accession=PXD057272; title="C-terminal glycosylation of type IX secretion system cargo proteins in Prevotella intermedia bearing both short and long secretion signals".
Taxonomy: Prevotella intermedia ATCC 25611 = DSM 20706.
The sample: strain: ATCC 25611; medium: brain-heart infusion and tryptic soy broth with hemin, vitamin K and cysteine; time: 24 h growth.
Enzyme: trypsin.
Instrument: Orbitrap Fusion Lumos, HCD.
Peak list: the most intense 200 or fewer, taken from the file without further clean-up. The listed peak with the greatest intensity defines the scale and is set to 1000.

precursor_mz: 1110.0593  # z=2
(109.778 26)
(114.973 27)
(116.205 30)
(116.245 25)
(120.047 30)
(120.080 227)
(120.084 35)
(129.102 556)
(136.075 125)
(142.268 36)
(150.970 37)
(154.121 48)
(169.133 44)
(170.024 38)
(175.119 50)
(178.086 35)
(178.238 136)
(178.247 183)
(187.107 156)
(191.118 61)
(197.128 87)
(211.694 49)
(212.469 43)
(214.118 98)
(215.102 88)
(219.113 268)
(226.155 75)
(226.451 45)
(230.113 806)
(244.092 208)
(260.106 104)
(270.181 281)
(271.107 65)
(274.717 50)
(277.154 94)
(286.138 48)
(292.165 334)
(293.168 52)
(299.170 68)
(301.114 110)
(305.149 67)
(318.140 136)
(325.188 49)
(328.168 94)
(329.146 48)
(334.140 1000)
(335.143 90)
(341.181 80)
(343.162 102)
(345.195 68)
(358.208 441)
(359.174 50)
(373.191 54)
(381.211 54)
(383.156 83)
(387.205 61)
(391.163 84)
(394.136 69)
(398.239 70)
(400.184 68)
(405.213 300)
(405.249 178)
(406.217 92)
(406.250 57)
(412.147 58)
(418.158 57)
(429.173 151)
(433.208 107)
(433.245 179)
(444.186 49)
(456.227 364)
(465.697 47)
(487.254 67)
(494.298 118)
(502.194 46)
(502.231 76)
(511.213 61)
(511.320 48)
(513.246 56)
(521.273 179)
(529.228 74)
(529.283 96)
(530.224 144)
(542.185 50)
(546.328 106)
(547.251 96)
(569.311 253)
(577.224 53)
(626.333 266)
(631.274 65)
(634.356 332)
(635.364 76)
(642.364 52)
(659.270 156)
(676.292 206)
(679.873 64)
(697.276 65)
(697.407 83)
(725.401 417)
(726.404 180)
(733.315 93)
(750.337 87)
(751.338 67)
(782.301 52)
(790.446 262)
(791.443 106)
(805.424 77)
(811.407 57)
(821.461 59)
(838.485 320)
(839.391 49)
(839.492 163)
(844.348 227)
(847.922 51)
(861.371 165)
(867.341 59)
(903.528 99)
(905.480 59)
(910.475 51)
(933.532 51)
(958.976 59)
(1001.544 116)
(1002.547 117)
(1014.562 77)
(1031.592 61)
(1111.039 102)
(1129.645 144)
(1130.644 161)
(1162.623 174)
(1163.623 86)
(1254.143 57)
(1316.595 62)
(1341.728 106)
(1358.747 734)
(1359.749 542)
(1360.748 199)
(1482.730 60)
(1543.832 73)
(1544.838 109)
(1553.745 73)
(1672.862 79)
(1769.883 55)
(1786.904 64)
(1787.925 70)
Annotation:
y2 +PN: 230.113
y3 +K: 358.208
y4 +Y: 521.273
y5 +L: 634.356
y7 +GV: 790.446
y8 +I: 903.528
y9 +Q: 1031.592
y10 +M: 1162.623
y12 +PV: 1358.747
y12 2+: 679.873
y14 +GQ: 1543.832
y15 +E: 1672.862
y16 +N: 1786.904
b2 +FA: 219.113
b3 +D: 334.140
b4 +V: 433.208
b5 +N: 547.251
b6 +E: 676.292
b7 +G: 733.315
b8 +Q: 861.371
b12: 1316.595
y3-NH3: 341.181
y9-NH3: 1014.562
y12-NH3: 1341.728
y16-NH3: 1769.883
b5-NH3: 530.224
b6-NH3: 659.270
b8-NH3: 844.348
a2: 191.118
a4: 405.213
int PV-CO: 169.133
int DV-CO: 187.107
int PV: 197.128
int VN: 214.118
int DV: 215.102
int KP: 226.155
int NE: 244.092
int MQ: 260.106
int IGV: 270.181
int LY: 277.154
int ADV: 286.138
int YK: 292.165
int QIG: 299.170
int NEG: 301.114
int QPV: 325.188
int PVM: 328.168
int DVN: 329.146
int VNE: 343.162
int VMQ: 359.174
int MQI: 373.191
int QIGV: 398.239
int ADVN: 400.184
int LYK: 405.249
int NEGQ: 429.173
int GVLY: 433.245
int QPVM: 456.227
int PVMQI: 569.311
int PVMQIG: 626.333
immonium F: 120.080
immonium Y: 136.075
int YK M+1: 293.168
b3 M+1: 335.143
a4 M+1: 406.217
int LYK M+1: 406.250
y5 M+1: 635.364
y7 M+1: 791.443
y10 M+1: 1163.623
y12 M+1: 1359.749
y12 M+2: 1360.748
y14 M+1: 1544.838
Interpretation: FADVNEGQPVMQIGVLYKPN
Match confidence: very strong, 99%
Not ruled out: none close
PTMs: none
Monoisotopic mass: 2218.1092 Da
Precursor mass error: -2.3 ppm
Intensity explained: 66%
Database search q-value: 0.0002
Neutral mass: 2218.104 Da
Residues the ladder does not order: F1-A2, P9-V10, G14-V15, P19-N20